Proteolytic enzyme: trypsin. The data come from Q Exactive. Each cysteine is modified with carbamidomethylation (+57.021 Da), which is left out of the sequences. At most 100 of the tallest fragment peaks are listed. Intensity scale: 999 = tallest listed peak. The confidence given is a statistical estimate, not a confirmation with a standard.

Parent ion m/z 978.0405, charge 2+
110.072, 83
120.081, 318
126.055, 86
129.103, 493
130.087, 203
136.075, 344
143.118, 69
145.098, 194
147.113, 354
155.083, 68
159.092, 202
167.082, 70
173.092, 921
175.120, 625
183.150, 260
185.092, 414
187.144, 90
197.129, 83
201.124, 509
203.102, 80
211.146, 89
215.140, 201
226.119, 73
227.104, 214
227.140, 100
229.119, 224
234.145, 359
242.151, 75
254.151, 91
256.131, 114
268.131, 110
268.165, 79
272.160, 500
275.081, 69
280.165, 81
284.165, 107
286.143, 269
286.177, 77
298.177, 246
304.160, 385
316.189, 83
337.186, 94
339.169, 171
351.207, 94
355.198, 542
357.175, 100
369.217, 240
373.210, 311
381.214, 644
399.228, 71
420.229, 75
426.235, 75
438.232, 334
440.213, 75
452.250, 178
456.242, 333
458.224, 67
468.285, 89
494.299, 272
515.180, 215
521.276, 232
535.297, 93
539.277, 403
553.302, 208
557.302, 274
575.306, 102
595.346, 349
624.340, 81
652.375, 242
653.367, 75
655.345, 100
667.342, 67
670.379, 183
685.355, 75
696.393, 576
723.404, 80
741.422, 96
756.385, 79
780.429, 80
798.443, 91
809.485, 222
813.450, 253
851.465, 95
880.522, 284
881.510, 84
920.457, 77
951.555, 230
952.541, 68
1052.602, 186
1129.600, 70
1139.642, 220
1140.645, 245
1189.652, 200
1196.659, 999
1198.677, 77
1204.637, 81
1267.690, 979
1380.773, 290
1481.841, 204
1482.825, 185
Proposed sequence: TAVTTTLAGSTAALTTLFSK [confident]
Mods: none
Elemental formula: C86H147N21O30
Precursor mass error: +2.1 ppm
Bonds covered: 18 of 19
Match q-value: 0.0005
Precursor neutral mass: 1954.066 Da
Annotation: 147.113 is y1, 234.145 is y2, 381.214 is y3, 494.299 is y4, 595.346 is y5, 696.393 is y6, 809.485 is y7, 880.522 is y8, 951.555 is y9, 1052.602 is y10, 1139.642 is y11, 1196.659 is y12, 1267.690 is y13, 1380.773 is y14, 1481.841 is y15, 741.422 is y15++, 173.092 is b2, 272.160 is b3, 373.210 is b4, 575.306 is b6, 129.103 is y1-H2O, 130.087 is y1-NH3, 155.083 is b2-H2O, 254.151 is b3-H2O, 355.198 is b4-H2O, 456.242 is b5-H2O, 557.302 is b6-H2O, 670.379 is b7-H2O, 798.443 is b9-H2O, 145.098 is a2, 185.092 is int(TT-H2O), 187.144 is int(TL-CO), 197.129 is int(TL-H2O), 201.124 is int(VT), 203.102 is int(TT), 215.140 is int(TL), 242.151 is int(LAG), 268.165 is int(TLA-H2O), 286.177 is int(TLA), 298.177 is int(TTL-H2O), 316.189 is int(TTL), 120.081 is imm(F), 1140.645 is y11 iso1